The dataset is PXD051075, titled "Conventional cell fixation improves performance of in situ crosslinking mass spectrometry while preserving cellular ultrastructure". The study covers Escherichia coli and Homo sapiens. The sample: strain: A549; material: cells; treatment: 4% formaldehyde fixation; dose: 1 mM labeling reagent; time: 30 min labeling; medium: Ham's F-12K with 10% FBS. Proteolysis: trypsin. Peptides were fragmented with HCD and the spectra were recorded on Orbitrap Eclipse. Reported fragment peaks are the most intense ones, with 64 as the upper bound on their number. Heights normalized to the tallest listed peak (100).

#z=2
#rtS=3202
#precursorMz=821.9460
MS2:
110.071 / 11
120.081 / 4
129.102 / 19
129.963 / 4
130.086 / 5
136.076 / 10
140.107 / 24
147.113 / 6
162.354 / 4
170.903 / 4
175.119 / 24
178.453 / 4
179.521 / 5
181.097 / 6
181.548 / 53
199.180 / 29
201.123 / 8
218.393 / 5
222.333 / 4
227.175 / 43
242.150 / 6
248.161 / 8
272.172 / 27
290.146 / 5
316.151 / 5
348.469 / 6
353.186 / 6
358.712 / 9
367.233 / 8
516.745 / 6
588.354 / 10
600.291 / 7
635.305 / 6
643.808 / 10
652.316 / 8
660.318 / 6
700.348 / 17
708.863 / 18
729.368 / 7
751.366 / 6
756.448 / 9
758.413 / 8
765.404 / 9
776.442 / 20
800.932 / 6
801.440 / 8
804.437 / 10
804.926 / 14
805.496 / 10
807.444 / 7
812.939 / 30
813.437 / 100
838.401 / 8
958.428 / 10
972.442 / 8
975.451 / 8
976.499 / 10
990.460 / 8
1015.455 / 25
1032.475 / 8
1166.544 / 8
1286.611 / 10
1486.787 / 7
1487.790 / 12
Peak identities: immonium H (110.071) | immonium Y (136.076) | y1 (175.119) | a2 (199.180) | int LS (201.123) | b2 (227.175) | int K(prop)G (242.150) | y2 (272.172) | y8²⁺ (516.745) | y9-NH3²⁺ (600.291) | y10-NH3²⁺ (643.808) | y10²⁺ (652.316) | y11-NH3²⁺ (700.348) | y11²⁺ (708.863) | y5 (751.366) | y12²⁺ (765.404) | b7 (805.496) | p-H2O²⁺ (812.939) | p-NH3²⁺ (813.437) | y6 (838.401) | y7-NH3 (958.428) | y7 (975.451) | y8-NH3 (1015.455) | y8 (1032.475) | y10-NH3 (1286.611)
First choice: LLLSK(prop)GHSC(cam)YRPR
Reliability: 90%
Competing matches: none found
Mods: propionylation on K5 and carbamidomethylation on C9
Monoisotopic mass: 1641.8773 Da
Cleavages seen: 9 of 12
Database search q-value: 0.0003
From protein: Small ribosomal subunit protein eS6 (RPS6, P62753)
Position in protein: 75-87